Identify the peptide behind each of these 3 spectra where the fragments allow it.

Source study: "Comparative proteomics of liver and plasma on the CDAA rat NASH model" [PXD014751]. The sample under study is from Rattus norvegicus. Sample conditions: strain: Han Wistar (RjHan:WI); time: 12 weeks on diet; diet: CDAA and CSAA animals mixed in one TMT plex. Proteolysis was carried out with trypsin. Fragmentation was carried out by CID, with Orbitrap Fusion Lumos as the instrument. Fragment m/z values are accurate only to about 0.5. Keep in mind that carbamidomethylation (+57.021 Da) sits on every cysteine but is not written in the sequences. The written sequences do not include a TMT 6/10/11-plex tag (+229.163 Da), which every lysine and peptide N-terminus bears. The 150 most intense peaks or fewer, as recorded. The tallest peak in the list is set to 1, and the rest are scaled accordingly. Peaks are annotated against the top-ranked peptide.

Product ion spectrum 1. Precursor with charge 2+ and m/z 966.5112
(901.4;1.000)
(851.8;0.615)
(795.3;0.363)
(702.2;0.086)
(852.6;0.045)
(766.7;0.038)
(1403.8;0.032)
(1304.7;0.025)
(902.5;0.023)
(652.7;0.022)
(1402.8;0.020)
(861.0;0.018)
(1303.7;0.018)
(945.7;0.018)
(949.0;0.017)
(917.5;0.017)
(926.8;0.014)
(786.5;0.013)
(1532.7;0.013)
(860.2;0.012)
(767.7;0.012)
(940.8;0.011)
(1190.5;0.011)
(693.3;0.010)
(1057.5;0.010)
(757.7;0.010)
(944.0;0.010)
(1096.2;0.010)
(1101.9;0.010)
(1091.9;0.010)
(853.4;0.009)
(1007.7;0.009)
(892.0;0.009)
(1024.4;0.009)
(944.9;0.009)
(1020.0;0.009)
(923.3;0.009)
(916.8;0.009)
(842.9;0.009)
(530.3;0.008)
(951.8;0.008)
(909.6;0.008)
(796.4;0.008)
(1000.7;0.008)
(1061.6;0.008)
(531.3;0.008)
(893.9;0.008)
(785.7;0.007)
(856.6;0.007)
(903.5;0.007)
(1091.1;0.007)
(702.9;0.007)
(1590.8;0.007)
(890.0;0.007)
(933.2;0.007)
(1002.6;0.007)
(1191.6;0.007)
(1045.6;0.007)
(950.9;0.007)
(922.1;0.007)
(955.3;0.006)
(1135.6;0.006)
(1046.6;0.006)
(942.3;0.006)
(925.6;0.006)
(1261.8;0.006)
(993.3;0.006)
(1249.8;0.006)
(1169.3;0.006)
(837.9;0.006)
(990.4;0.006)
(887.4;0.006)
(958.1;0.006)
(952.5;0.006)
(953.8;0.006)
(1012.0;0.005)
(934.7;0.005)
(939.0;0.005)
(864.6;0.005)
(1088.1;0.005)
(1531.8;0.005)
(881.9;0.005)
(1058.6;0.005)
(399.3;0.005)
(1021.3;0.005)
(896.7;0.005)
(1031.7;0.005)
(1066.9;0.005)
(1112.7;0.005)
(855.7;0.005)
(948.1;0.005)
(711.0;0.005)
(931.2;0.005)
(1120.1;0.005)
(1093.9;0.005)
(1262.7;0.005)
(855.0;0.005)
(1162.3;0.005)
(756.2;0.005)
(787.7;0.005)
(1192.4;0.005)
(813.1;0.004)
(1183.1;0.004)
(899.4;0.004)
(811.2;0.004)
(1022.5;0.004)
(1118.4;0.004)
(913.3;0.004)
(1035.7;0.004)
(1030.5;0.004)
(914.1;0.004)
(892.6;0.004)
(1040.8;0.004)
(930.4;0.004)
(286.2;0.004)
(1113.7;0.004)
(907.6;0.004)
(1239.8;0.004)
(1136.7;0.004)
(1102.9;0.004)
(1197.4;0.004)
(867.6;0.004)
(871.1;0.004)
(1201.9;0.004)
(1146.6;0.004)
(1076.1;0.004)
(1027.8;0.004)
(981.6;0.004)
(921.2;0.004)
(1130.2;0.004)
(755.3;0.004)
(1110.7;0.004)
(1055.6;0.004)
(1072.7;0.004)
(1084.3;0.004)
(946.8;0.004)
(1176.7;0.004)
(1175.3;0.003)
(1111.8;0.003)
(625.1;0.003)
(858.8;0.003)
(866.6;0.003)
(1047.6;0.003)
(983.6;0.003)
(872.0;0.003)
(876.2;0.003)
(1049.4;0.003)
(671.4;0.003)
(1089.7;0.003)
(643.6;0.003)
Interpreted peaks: [(702.2, "b11^2+"), (901.4, "b7"), (902.5, "b7 13C")]
Proposed peptide: LGGTIDDCELVEGLVL, 90%
Chemical formula: C81[13C]4H143N18[15N]O29S
Termini: one end was not made by the enzyme
Residues whose order the peaks leave open: L1-D7, C8-V11, E12-L16

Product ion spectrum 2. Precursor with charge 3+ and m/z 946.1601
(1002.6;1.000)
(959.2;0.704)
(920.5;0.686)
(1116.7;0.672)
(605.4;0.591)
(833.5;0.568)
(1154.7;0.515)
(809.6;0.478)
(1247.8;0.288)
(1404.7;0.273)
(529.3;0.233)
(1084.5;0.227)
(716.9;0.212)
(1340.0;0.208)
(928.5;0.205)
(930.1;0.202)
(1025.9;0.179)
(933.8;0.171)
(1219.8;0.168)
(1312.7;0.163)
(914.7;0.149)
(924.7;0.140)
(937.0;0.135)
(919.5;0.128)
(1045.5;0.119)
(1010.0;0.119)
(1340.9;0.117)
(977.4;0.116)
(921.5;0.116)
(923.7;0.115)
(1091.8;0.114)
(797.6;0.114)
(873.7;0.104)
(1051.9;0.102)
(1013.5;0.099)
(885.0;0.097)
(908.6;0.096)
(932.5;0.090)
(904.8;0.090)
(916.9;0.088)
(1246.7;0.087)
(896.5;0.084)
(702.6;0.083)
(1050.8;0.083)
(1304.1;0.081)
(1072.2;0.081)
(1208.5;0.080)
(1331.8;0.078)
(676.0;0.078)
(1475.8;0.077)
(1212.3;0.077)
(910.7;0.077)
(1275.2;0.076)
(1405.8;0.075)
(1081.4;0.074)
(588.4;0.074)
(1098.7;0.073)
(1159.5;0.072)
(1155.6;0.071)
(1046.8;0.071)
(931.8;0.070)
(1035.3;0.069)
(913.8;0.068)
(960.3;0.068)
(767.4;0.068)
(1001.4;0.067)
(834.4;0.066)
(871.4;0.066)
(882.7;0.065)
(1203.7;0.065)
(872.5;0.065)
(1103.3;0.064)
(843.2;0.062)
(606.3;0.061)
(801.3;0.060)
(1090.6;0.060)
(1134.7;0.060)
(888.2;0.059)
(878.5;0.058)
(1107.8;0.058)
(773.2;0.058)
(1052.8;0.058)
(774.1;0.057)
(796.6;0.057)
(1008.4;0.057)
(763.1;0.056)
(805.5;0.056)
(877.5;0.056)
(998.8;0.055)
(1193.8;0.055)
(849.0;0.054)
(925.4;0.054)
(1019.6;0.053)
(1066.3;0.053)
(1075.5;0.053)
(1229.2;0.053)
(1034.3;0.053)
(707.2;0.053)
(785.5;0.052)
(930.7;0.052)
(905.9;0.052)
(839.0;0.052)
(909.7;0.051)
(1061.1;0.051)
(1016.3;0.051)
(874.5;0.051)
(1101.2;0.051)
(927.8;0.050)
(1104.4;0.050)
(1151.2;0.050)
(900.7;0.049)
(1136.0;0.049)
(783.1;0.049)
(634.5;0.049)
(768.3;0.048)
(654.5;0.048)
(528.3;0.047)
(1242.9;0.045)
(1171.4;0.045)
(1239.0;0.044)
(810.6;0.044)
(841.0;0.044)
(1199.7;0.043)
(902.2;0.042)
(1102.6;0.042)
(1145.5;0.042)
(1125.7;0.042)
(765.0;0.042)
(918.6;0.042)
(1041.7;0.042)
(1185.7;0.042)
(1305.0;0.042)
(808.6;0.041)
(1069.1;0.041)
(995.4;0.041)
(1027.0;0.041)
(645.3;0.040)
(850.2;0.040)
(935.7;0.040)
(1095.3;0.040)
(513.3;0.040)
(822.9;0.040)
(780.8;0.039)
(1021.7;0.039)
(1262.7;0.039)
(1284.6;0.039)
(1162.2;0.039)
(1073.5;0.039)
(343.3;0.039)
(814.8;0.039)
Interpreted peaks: [(343.3, "b1"), (529.3, "b3"), (605.4, "y5"), (606.3, "y5 13C"), (716.9, "b11^2+"), (805.5, "b5"), (809.6, "y14^2+"), (833.5, "y7"), (834.4, "y7 13C"), (896.5, "b14^2+"), (920.5, "b6"), (921.5, "b6 13C"), (959.2, "y17^2+"), (977.4, "b7"), (1002.6, "b16^2+"), (1045.5, "y9"), (1090.6, "b8"), (1116.7, "b18^2+"), (1154.7, "y20^2+"), (1219.8, "b9"), (1247.8, "y22^2+"), (1404.7, "y12"), (1405.8, "y12 13C")]
Proposed peptide: IADYLDGIEGRPVYPDVEPGYLR, 99%
Chemical formula: C127[13C]4H199N30[15N]O39
Termini: one end was not made by the enzyme
Residues whose order the peaks leave open: A2-D3, Y4-L5, G10-R11, P12-Y14, P15-D16, V17-E18, P19-R23

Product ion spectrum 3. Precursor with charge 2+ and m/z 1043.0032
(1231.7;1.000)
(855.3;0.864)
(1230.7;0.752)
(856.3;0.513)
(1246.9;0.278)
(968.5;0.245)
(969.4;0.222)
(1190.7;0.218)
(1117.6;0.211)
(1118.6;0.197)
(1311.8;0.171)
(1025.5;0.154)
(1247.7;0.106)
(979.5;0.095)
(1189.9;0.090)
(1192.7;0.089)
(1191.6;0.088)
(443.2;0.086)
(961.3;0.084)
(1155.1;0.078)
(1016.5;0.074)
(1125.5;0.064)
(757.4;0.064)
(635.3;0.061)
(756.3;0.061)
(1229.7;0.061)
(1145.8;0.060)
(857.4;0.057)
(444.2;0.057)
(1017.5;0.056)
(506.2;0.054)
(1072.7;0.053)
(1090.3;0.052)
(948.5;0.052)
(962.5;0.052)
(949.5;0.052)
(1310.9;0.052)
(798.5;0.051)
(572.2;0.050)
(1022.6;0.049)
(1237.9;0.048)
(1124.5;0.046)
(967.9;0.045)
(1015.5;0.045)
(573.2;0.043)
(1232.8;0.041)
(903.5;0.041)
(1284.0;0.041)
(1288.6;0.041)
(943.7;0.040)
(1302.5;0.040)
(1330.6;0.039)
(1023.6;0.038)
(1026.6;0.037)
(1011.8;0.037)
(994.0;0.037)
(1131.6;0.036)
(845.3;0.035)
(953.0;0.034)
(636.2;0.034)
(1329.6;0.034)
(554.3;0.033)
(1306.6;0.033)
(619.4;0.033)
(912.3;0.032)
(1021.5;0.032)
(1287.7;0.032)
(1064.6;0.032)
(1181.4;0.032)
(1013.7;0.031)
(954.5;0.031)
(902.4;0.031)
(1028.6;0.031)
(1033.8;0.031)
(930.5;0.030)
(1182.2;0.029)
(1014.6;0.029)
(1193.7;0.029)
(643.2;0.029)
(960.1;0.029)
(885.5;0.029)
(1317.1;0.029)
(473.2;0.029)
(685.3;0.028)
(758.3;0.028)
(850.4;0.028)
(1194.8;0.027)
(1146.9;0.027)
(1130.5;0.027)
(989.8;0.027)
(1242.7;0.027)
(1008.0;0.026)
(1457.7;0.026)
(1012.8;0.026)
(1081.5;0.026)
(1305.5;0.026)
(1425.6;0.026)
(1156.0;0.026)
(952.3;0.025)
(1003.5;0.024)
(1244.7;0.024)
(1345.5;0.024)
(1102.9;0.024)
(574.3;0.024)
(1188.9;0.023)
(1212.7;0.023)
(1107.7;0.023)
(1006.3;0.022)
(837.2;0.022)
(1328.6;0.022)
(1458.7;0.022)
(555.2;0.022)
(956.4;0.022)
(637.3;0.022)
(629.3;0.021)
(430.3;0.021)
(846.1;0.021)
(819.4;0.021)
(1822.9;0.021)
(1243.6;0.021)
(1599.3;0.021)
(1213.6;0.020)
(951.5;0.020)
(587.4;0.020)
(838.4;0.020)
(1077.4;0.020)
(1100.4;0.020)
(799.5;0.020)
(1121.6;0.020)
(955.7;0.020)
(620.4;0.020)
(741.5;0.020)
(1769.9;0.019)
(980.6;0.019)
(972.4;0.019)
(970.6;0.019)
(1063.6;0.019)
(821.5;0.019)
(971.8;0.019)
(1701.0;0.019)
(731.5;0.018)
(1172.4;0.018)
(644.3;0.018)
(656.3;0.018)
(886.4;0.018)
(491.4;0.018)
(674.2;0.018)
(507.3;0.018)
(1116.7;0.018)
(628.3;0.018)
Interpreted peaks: [(628.3, "b4"), (629.3, "y5"), (685.3, "b5"), (758.3, "y6"), (798.5, "b6"), (799.5, "b6 13C"), (855.3, "y7"), (856.3, "y7 13C"), (968.5, "y8"), (1117.6, "b9"), (1124.5, "y10"), (1212.7, "b10-H2O"), (1213.6, "b10-H2O 13C"), (1230.7, "b10"), (1287.7, "y11"), (1457.7, "y13"), (1458.7, "y13 13C")]
Proposed peptide: SPDVGLYGVIPECGETY, 65%